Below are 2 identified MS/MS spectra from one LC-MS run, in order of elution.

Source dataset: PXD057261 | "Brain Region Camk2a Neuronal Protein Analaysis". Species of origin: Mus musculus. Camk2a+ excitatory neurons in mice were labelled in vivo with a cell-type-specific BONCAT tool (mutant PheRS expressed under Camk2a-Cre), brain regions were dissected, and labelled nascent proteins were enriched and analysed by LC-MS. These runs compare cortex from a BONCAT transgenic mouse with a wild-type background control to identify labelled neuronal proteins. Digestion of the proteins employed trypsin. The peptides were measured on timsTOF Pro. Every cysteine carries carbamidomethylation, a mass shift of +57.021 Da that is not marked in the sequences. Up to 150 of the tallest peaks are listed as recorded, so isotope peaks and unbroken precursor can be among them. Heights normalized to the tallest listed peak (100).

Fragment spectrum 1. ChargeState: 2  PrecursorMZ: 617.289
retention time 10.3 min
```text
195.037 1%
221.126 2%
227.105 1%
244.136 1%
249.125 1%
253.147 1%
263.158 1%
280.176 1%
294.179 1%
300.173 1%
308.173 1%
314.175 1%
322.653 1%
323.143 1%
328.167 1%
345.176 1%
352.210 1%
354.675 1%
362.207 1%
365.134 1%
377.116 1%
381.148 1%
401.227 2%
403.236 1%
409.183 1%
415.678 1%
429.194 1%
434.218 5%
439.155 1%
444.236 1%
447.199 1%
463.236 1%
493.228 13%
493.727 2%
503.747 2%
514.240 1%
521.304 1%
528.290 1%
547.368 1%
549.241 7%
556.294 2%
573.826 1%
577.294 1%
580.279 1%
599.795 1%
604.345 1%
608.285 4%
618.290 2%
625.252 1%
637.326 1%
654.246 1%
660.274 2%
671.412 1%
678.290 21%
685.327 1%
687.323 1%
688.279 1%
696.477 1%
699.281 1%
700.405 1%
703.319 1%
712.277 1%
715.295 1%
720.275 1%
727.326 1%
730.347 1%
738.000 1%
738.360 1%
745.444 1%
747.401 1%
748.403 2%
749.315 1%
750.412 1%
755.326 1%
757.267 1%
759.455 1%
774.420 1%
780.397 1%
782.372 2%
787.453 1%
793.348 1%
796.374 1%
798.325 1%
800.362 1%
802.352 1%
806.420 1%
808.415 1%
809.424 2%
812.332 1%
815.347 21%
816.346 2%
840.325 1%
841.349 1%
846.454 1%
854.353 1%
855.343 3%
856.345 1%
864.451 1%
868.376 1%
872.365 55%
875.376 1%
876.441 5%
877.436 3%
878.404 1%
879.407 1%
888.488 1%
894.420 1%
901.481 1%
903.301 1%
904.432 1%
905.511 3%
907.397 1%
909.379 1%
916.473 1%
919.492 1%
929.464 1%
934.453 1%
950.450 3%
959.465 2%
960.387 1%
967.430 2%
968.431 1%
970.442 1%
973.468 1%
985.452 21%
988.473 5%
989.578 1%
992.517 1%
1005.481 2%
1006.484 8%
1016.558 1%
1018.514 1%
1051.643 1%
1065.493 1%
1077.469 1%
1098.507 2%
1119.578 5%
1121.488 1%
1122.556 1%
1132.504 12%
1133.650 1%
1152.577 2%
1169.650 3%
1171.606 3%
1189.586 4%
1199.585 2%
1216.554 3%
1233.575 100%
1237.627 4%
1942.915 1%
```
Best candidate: TFLGHEDCVR
ID confidence: 0.99
Elemental formula: C52H80N16O17S
Theoretical neutral mass: 1232.5608 Da
From protein: Phospholipase A-2-activating protein (Plaa, P27612)
Fragment assignments:
parent: 1233.58
y7: 872.37
y8: 985.45
y6: 815.35
y5: 678.29
y8²⁺: 493.23
y9: 1132.50
y4: 549.24
y3: 434.22
parent-H2O²⁺: 608.29
y7-NH3: 855.34
b5: 556.29
y8-H2O: 967.43
y8²⁺+i: 493.73
y5-H2O: 660.27
y6+i: 816.35
a2: 221.13
a5: 528.29
b7: 800.36
b2: 249.13
b3: 362.21
y8-H2O+i: 968.43
y7-NH3+i: 856.35
int. LGH: 308.17
y6-NH3: 798.33
b6: 685.33
y7-H2O: 854.35
b8: 960.39
int. GHED: 439.16

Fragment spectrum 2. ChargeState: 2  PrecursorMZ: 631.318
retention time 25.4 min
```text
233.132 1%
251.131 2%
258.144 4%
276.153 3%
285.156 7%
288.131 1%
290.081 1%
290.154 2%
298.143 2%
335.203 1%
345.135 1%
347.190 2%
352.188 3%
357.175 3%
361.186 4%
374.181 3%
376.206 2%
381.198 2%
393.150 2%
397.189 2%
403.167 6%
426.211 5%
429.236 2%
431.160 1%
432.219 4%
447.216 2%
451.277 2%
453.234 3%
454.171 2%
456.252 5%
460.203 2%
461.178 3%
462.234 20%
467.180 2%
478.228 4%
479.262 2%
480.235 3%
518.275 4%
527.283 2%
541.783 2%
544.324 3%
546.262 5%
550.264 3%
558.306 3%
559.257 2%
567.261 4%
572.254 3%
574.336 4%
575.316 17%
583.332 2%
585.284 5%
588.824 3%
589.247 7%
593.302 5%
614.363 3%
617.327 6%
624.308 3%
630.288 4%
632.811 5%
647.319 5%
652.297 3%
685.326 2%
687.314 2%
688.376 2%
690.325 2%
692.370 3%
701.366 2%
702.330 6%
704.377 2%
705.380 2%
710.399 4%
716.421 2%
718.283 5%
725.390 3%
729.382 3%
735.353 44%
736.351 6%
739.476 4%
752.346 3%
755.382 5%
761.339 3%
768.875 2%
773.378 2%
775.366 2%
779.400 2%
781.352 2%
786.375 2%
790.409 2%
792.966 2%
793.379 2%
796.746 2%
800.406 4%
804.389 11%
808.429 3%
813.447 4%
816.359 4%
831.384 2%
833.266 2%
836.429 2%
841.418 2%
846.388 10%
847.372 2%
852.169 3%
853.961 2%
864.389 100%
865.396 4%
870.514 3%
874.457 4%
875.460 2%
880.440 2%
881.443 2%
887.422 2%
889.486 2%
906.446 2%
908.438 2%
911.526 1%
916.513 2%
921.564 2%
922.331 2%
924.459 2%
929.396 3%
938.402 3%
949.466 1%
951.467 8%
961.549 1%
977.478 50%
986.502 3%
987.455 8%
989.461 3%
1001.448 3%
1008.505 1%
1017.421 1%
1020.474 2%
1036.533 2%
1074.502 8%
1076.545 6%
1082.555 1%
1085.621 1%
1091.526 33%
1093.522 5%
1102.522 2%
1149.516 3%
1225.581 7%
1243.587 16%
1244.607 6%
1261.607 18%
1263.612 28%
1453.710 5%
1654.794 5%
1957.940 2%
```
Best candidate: GLNLECLWEK
ID confidence: 0.99
Elemental formula: C56H88N14O17S
Theoretical neutral mass: 1260.6173 Da
From protein: Serine/threonine-protein kinase LMTK3 (Lmtk3, Q5XJV6)
Fragment assignments:
y6: 864.39
y7: 977.48
y5: 735.35
y8: 1091.53
y3: 462.23
y4: 575.32
y6-H2O: 846.39
y8-NH3: 1074.50
int. ECLW: 589.25
b3: 285.16
y5+i: 736.35
int. LEC: 403.17
y8²⁺: 546.26
b7: 800.41
y6+i: 865.40
y2-H2O: 258.14
y7-H2O²⁺: 480.24
int. NLE: 357.18
y2: 276.15
int. CLW: 460.20
b5: 527.28
y6-NH3: 847.37
b6: 687.31
int. EC: 290.08